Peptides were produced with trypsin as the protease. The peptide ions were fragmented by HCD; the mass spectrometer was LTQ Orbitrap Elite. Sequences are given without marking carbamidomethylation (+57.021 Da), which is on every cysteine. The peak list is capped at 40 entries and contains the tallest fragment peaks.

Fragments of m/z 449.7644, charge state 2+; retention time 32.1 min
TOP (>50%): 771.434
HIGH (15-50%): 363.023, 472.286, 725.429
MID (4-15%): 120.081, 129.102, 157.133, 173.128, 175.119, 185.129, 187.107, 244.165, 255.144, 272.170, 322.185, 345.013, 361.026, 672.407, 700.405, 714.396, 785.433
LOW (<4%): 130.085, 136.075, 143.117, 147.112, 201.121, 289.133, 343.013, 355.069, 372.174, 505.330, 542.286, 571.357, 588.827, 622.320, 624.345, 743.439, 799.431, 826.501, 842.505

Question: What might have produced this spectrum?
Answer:
1) LAEIEVPK	confident

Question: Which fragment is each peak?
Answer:
- 472.29: y4
- 244.17: y2
- 129.10: y1-H2O
- 785.43: y7
- 157.13: a2
- 714.40: y6
- 185.13: b2
- 147.11: y1
- 130.09: y1-NH3

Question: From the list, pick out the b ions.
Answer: b2.